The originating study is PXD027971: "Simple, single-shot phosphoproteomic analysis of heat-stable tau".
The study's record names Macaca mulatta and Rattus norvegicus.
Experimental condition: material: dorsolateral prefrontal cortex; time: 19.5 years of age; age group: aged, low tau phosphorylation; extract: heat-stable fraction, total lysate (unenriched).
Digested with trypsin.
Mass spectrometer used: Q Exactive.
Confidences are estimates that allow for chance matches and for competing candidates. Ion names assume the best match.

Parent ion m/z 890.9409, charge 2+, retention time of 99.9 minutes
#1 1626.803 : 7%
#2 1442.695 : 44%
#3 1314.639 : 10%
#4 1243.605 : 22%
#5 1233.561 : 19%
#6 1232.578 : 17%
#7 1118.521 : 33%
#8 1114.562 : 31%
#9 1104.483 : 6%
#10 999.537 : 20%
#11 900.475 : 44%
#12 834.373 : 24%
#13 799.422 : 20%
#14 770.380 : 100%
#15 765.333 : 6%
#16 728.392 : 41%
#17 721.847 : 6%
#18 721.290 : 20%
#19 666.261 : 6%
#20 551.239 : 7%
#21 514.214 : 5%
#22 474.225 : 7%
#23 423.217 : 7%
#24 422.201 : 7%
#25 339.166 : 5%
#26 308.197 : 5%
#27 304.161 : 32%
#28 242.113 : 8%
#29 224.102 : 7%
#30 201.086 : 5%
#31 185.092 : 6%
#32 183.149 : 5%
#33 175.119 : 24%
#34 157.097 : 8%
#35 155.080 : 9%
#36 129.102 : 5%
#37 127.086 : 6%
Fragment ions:
127.09 → a2
155.08 → b2
157.10 → PS-CO internal
175.12 → y1
185.09 → PS internal
224.10 → b3-H2O
242.11 → b3
308.20 → PPL internal
339.17 → b4
474.23 → y4
721.29 → y6
721.85 → y13^2+
770.38 → y14^2+
834.37 → y7
1118.52 → y10
1232.58 → y11
1442.70 → y13
1626.80 → y15
Ranked matches: {"GPSPPLNGNILSC(+57.02)SPDR": 0.90}
Calculated mass: 1779.8574 Da | Explained intensity: 53% | Bonds covered: 9 of 16 | Precursor neutral mass: 1779.867 Da